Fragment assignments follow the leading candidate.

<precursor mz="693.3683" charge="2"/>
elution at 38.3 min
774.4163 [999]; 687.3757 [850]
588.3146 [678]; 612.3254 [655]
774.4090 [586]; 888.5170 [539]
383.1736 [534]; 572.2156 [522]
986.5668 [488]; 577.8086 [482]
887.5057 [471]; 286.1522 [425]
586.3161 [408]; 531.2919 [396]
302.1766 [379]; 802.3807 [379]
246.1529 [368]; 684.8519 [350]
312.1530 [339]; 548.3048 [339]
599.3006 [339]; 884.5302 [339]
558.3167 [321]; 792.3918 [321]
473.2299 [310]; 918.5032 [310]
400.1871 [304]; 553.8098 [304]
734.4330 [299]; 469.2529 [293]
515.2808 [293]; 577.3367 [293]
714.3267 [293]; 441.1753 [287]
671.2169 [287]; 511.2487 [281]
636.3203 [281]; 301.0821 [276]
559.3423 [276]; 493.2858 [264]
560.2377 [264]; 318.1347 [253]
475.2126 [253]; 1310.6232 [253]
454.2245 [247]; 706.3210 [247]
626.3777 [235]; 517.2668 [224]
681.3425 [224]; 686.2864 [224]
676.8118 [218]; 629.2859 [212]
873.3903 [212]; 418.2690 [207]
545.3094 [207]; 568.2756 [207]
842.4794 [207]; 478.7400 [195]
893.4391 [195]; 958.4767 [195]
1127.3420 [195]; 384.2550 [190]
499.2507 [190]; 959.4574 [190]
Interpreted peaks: 246.1529 = y2 +AR, 531.2919 = y5 +DGI, 588.3146 = y6 +G, 687.3757 = y7 +V, 774.4090 = y8 +S, 887.5057 = y9 +L, 986.5668 = y10 +V, 586.3161 = y12^2+ +GQ, 400.1871 = b4, 499.2507 = b5 +V, 612.3254 = b6 +L, 577.8086 = y12-NH3^2+, 684.8519 = prec-NH3^2+
Possible sequences:
* DVGQVLSVGDGIAR (99%)
Calculated mass: 1384.7310 Da
Precursor mass error: -6.5 ppm
Matched intensity: 29%
Species: Caulobacter vibrioides
Precursor neutral mass: 1384.722 Da

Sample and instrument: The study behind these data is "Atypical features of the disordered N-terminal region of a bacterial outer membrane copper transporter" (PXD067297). The sample comes from Caulobacter vibrioides NA1000. Sample conditions: strain: NA1000; medium: PYE. Proteolytic enzyme: trypsin. The instrument was timsTOF Pro.